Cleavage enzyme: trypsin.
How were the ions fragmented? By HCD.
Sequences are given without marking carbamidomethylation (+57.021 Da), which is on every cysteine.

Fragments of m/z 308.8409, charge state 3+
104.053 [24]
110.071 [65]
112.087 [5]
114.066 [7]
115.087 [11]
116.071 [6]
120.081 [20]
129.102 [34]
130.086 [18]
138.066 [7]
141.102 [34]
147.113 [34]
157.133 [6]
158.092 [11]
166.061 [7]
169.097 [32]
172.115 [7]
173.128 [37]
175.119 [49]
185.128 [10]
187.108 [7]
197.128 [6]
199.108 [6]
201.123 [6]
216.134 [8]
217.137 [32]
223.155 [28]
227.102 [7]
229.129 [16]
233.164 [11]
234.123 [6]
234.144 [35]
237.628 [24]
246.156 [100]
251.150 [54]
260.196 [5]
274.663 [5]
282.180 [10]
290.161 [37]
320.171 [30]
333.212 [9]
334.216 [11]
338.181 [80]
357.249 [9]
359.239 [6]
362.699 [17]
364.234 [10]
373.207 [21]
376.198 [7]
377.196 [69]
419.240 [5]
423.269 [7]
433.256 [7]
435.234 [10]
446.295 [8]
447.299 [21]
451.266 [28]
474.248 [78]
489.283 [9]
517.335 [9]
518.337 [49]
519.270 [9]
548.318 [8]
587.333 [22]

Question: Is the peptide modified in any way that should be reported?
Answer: Modifications to report: none.

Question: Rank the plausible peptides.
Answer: SLHLPMAR - very high, 99%

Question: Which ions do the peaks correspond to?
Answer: 104.053 = immonium M, 110.071 = immonium H, 112.087 = immonium R-NH3, 158.092 = y1-NH3, 173.128 = a2, 175.119 = y1, 201.123 = b2, 223.155 = int. LH-CO, 229.129 = y2-NH3, 237.628 = y4(2+), 246.156 = y2, 251.150 = int. LH, 274.663 = b5(2+), 320.171 = b3-H2O, 338.181 = b3, 362.699 = y6(2+), 364.234 = int. LHL, 377.196 = y3, 419.240 = y7(2+), 423.269 = a4, 433.256 = b4-H2O, 451.266 = b4, 474.248 = y4, 548.318 = b5, 587.333 = y5

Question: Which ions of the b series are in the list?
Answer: b2, b3, b4 and b5.